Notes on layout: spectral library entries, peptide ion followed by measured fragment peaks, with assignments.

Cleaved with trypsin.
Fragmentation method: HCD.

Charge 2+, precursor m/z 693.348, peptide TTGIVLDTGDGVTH
{104.05, 45}
{110.07, 41} [imm. H]
{120.08, 51}
{129.10, 30}
{130.09, 50}
{133.04, 52}
{136.08, 39}
{143.12, 34}
{147.11, 28}
{156.08, 62} [y1]
{175.11, 34} [a2]
{185.09, 45} [b2-H2O]
{203.10, 44} [b2]
{205.10, 27}
{232.08, 48}
{242.11, 100} [b3-H2O]
{257.12, 68} [y2]
{260.09, 30}
{260.12, 66} [b3]
{260.20, 29}
{276.06, 42}
{345.21, 52} [a4]
{373.21, 29} [b4]
{390.11, 52}
{413.22, 36} [y4]
{422.18, 28}
{625.33, 50}
{634.26, 51}
{686.31, 34} [y7]
{738.41, 27}
{750.35, 29}
{801.33, 38} [y8]
{897.42, 35}
{898.40, 32}
{899.38, 35}
{914.42, 59} [y9]
{939.49, 29}
{1013.48, 54} [y10]
{1026.52, 39}
{1155.57, 40}
Confidence: 99%

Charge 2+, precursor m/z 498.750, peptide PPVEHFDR
{70.07, 100} [imm. P]
{72.08, 58} [imm. V]
{74.06, 18}
{84.05, 21} [imm. E-H2O]
{84.08, 18}
{86.10, 54}
{87.06, 8}
{101.07, 11}
{102.06, 20} [imm. E]
{110.07, 25} [imm. H]
{120.08, 34} [imm. F]
{129.10, 19}
{130.09, 15}
{131.08, 8}
{136.08, 49}
{147.11, 19}
{159.08, 10}
{167.08, 16}
{169.13, 15}
{171.15, 10}
{173.13, 42}
{175.12, 34} [y1]
{177.10, 8} [b2-H2O]
{185.09, 20}
{198.09, 13}
{201.12, 10}
{235.14, 20}
{258.15, 11}
{450.22, 25} [y7++]
{518.28, 8}
{574.27, 9} [y4]
{628.34, 10}
{631.32, 19}
{632.32, 29}
{703.31, 14} [y5]
{712.41, 9}
{734.35, 11}
{735.36, 8}
{798.45, 19}
{899.44, 19} [y7]
Confidence: 95%

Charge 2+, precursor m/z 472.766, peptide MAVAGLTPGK
{70.07, 17} [imm. P]
{72.08, 60} [imm. V]
{74.06, 7} [imm. T]
{84.05, 27}
{84.08, 5} [imm. K-NH3]
{86.10, 52} [imm. L/I]
{101.07, 10}
{102.06, 12}
{104.05, 55} [imm. M]
{110.07, 30}
{120.08, 5}
{129.10, 8} [y1-H2O]
{130.07, 18}
{136.08, 10}
{143.12, 22} [int. AV-CO]
{147.11, 14} [y1]
{158.06, 6}
{166.06, 11}
{171.11, 21} [int. AV]
{175.09, 65} [a2]
{175.12, 19}
{178.13, 6}
{185.17, 6}
{203.08, 87} [b2]
{204.13, 10} [y2]
{223.16, 7}
{234.12, 8}
{251.15, 13}
{283.18, 6} [y3-H2O]
{301.19, 100} [y3]
{302.15, 17} [b3]
{343.20, 6} [int. AGLT]
{402.23, 17} [y4]
{434.60, 13}
{434.93, 13}
{572.34, 22} [y6]
{582.86, 37}
{643.38, 31} [y7]
{742.45, 14} [y8]
{813.48, 10} [y9]
Confidence: 99%

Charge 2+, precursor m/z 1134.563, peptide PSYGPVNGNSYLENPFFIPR
{159.09, 13}
{167.08, 14} [b2-H2O]
{169.13, 18}
{175.12, 21} [y1]
{185.09, 13} [b2]
{254.15, 13} [int. GPV]
{272.17, 100} [y2]
{297.12, 13}
{311.17, 13} [int. PVN]
{314.14, 17}
{330.14, 24} [b3-H2O]
{385.26, 33} [y3]
{405.17, 22} [b4]
{408.86, 14}
{409.43, 13}
{477.21, 18}
{532.32, 29} [y4]
{573.31, 18} [a6]
{601.30, 22} [b6]
{640.36, 13}
{698.30, 21}
{715.34, 13} [b7]
{776.45, 82} [y6]
{872.89, 17}
{890.49, 53} [y7]
{940.41, 16}
{1019.52, 36} [y8]
{1126.06, 18} [parent-NH3++]
{1132.62, 23} [y9]
{1295.68, 25} [y10]
{1382.71, 40} [y11]
{1496.75, 25} [y12]
{1553.78, 69} [y13]
{1650.76, 18}
{1667.78, 54}
{1668.82, 63}
{1691.88, 25}
{1863.94, 19} [y16]
{1864.94, 26} [y16 M+1]
{1920.97, 24} [y17]
Confidence: 99%